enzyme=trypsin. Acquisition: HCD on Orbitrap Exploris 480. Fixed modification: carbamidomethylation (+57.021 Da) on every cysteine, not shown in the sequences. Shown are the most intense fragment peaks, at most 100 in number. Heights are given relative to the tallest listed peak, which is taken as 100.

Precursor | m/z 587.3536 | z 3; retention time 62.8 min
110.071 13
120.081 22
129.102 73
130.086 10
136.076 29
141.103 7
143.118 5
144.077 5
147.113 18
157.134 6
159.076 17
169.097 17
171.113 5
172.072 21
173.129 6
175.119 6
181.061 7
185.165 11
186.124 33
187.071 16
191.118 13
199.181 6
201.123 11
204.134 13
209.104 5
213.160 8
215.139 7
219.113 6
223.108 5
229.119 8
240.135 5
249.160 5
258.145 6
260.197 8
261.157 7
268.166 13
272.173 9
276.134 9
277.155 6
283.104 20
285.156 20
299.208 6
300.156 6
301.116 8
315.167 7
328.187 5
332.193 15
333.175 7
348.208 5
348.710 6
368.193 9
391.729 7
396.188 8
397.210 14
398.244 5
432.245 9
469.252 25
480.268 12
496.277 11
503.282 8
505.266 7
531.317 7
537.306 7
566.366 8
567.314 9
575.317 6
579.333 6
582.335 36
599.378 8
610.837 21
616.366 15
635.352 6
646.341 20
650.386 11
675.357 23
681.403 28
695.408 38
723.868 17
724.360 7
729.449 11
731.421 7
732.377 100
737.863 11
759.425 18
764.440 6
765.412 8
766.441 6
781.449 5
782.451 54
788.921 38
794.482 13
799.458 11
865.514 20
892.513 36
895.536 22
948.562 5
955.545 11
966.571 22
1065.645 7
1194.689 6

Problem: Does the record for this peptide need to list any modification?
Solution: The answer is no.

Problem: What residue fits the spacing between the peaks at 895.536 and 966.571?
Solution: The step is 71.035; alanine (A) has residue mass 71.037 and matches it.

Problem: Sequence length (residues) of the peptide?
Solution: Its length is 18 residues.

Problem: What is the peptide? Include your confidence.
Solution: {"LGKPAVEVALTVLHAGGK": "very strong"}

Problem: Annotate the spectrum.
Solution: y1 = 147.113, y2 = 204.134, y3 = 261.157, y4 = 332.193, y5 = 469.252, y6 = 582.335, y7 = 681.403, y8 = 782.451, y8^2 = 391.729, y9 = 895.536, y10 = 966.571, y11 = 1065.645, y12 = 1194.689, y15^2 = 731.421, b2 = 171.113, b3 = 299.208, b6 = 566.366, b7 = 695.408, b7^2 = 348.208, b8 = 794.482, b9 = 865.514, y1-18 = 129.102, y1-17 = 130.086, y2-18 = 186.124, y4-17 = 315.167, y8-18 = 764.440, y10-18 = 948.562, b3-18^2 = 141.103, b11-18^2 = 531.317, a2 = 143.118, internal PAV = 268.166, internal VEV = 328.187, internal PAVE = 397.210, internal PAVEV = 496.277, internal PAVEVA = 567.314, immonium H = 110.071
Further peaks fit a co-eluting peptide: DAINEALRDWVAHPR, 3+, precursor 588.31. Ions: y1 = 175.119, b2 = 187.071, y2 = 272.173, b3 = 300.156, y4 = 480.268, y5 = 579.333, y6 = 765.412